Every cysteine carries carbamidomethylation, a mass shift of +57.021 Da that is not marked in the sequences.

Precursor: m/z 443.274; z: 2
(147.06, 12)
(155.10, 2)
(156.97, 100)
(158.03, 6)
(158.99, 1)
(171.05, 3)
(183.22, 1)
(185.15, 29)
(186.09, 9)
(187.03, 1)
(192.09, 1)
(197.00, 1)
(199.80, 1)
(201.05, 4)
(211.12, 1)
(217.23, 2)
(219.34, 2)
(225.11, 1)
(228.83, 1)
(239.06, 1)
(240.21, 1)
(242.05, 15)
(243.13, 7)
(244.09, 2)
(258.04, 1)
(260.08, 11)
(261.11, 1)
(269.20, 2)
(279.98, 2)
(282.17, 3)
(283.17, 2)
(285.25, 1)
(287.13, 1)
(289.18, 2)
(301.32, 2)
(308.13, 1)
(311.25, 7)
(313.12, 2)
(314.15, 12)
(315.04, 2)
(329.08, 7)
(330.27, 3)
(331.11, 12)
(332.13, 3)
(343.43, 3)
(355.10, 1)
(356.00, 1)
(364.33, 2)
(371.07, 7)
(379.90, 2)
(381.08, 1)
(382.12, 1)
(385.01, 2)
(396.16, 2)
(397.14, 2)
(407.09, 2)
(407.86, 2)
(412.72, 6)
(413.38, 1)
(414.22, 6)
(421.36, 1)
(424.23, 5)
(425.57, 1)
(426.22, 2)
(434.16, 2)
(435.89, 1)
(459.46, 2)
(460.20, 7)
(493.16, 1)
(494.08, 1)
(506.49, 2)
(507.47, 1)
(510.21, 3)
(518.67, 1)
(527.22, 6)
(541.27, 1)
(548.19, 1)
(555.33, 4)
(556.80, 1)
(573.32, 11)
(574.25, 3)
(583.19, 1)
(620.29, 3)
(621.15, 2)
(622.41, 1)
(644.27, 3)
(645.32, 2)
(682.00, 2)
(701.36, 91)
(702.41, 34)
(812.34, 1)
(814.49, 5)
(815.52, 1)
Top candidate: ALGALEAIK (near certain, 99%)
Formula: C40H72N10O12; Calculated mass: 884.5331 Da; Intensity explained: 67%; Bonds covered: 8 of 8; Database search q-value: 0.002; Source protein: Sugar-binding domain protein (HMPREF0389_00295, D6GRT9); Position in protein: 230-238; Protein's organism: Filifactor alocis; Measured neutral mass: 884.533 Da; Specificity: one end was not made by the enzyme; Order not shown by the fragments: none
Peak labels: y(1) 147.06, a(2) 156.97, b(2) 185.15, b(3) 242.05, y(2) 260.08, y(3)-NH3 314.15, y(3) 331.11, b(5) 426.22, y(4) 460.20, a(6) 527.22, y(5) 573.32, y(5) 13C 574.25, y(6) 644.27, y(7) 701.36, y(7) 13C 702.41, y(8) 814.49, y(8) 13C 815.52

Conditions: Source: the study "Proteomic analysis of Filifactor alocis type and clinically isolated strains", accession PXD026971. The sample under study is from Filifactor alocis. The protease used was trypsin. Data were collected with HCD fragmentation on Orbitrap Fusion. Low-resolution MS/MS; allow 0.5 m/z on fragment masses.